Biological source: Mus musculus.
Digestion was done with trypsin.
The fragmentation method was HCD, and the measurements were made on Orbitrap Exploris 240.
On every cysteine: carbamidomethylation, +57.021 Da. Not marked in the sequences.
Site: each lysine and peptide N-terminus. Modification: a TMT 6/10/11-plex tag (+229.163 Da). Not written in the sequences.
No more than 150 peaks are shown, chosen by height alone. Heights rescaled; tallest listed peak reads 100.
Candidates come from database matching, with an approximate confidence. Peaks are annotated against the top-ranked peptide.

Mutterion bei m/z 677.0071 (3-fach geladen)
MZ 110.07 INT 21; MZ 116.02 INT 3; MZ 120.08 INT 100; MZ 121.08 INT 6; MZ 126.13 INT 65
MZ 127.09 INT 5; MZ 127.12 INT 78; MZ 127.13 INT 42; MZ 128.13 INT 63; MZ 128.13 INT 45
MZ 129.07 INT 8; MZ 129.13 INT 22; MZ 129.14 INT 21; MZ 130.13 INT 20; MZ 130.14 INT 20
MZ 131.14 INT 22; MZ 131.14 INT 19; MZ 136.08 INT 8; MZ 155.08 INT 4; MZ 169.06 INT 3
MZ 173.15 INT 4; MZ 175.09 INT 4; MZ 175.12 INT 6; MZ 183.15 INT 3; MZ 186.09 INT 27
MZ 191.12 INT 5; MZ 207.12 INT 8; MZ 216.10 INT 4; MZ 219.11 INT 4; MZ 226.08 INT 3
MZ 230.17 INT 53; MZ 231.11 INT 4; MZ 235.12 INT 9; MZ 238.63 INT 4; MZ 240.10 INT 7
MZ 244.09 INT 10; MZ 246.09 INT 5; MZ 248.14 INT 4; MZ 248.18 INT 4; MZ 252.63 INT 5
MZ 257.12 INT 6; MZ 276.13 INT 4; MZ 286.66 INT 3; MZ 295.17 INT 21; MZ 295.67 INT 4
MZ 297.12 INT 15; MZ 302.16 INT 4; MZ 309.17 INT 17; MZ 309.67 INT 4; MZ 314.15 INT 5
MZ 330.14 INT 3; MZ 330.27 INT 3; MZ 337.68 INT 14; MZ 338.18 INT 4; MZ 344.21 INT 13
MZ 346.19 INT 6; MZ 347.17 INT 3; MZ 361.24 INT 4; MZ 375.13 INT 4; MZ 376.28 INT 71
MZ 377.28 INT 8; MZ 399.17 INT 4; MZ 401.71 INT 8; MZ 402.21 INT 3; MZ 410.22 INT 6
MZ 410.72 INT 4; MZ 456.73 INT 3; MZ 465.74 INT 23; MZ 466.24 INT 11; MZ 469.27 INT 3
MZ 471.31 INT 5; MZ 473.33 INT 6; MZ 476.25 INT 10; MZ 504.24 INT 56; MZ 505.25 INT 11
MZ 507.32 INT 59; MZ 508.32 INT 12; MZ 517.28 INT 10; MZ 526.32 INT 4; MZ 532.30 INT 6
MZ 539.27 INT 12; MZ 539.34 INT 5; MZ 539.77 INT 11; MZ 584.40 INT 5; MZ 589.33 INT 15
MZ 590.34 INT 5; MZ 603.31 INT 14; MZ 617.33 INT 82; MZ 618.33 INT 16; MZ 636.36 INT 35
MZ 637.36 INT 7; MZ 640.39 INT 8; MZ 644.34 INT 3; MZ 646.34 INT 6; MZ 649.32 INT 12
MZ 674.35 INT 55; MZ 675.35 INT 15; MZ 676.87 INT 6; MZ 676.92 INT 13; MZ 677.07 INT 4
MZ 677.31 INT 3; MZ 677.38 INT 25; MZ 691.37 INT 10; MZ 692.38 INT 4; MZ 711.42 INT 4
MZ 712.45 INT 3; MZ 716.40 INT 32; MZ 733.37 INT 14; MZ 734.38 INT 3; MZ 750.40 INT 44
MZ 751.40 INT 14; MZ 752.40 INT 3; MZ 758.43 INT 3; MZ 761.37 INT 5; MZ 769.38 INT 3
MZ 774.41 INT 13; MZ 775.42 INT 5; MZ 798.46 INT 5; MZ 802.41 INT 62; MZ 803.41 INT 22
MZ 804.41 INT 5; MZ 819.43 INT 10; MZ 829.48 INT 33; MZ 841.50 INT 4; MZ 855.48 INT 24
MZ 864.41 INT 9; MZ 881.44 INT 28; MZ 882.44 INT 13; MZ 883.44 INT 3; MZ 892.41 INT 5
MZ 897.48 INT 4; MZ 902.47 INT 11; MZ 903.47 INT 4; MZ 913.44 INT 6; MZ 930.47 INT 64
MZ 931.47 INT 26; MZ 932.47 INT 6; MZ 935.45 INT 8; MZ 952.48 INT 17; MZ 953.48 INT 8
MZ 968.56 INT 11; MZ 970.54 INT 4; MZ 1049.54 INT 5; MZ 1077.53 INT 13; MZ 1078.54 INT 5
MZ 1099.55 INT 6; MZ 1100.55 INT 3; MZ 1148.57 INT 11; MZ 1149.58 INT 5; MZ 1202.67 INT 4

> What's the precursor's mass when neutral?
By the relation M = (m/z − 1.00728) × 3, M is 2027.999 Da.

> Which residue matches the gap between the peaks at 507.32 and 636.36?
A difference of 129.04 is observed; it matches glutamate (E), residue mass 129.04.

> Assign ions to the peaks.
120.08,immonium F
617.33,b_3
127.12,reporter
376.28,y_1
126.13,reporter
930.47,b_6
128.13,reporter
802.41,b_5
507.32,y_2
504.24,b_2
674.35,b_4
230.17,whole tag
128.13,reporter
750.40,y_4
127.13,reporter
636.36,y_3
881.44,y_5
186.09,internal GQ
931.47,b_6 M+1
131.14,reporter
129.13,reporter
803.41,b_5 M+1
129.14,reporter
130.13,reporter
130.14,reporter
131.14,reporter
952.48,y_6
618.33,b_3 M+1
675.35,b_4 M+1
589.33,a_3
751.40,y_4 M+1
733.37,y_4-NH3
1077.53,b_7
774.41,a_5
344.21,b_1
882.44,y_5 M+1
508.32,y_2 M+1
505.25,b_2 M+1
902.47,a_6
1148.57,b_8
244.09,internal NE
476.25,a_2
864.41,y_5-NH3
377.28,y_1 M+1
935.45,y_6-NH3
953.48,y_6 M+1
637.36,y_3 M+1
1099.55,y_7
932.47,b_6 M+2
257.12,internal QQ
913.44,b_6-NH3
121.08,immonium F M+1
804.41,b_5 M+2
1049.54,a_7
246.09,internal MN
314.15,internal GQQ
191.12,internal FA-CO
1149.58,b_8 M+1
775.42,a_5 M+1
1078.54,b_7 M+1
590.34,a_3 M+1
248.14,internal QF-CO
219.11,internal FA
375.13,internal MNE
276.13,internal QF
903.47,a_6 M+1
216.10,internal NE-CO
347.17,internal QFA
734.38,y_4-NH3 M+1
226.08,internal NE-H2O
1100.55,y_7 M+1
752.40,y_4 M+2
883.44,y_5 M+2

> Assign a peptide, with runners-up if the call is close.
- NCIGQQFAMNEMK (confident)
Probable co-eluting peptide: NCVILPHIGSATYK (3+), giving y_2 539.34, b_3 603.31, y_3 640.39, y_4 711.42, b_4 716.40, y_5 798.46, b_5 829.48, y_6 855.48, y_7 968.56, y_9 1202.67